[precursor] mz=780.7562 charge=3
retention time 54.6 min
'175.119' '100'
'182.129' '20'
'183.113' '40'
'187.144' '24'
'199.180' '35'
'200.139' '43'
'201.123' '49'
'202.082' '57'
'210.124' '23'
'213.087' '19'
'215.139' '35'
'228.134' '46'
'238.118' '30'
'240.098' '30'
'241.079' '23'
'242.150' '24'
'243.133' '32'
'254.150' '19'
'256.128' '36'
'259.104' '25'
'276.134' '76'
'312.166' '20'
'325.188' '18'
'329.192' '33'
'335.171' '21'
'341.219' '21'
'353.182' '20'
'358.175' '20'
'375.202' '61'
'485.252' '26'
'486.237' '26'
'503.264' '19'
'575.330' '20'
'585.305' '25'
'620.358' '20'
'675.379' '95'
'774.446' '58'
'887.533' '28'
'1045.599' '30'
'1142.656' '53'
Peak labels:
175.119 → y1
187.144 → internal TL-CO
200.139 → a2
210.124 → b2-H2O
215.139 → internal TL
228.134 → b2
238.118 → internal PGT-H2O
242.150 → internal IQ
243.133 → internal LE
256.128 → internal PGT
276.134 → internal FQ
341.219 → internal QVL
353.182 → internal PPGT
358.175 → b3-NH3
375.202 → b3
485.252 → b4-H2O
486.237 → b4-NH3
503.264 → b4
585.305 → b5-NH3
620.358 → y12++
675.379 → y6
774.446 → y7
887.533 → y8
1045.599 → y10
1142.656 → y11
Peptide candidates:
1) QVFQVLEEQPPGTLVGTIQTR, 99%
Calculated monoisotopic mass: 2339.2485 Da
Intensity explained: 69%
Bonds covered: 10 of 20
Measured neutral mass: 2339.247 Da
Residues the ladder does not order: Q1-V2, V5-Q9, G12-T13, G16-T20

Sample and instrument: The sample is from Homo sapiens. Sample details: material: urinary exosomes. Digest: trypsin. The method of fragmentation was HCD.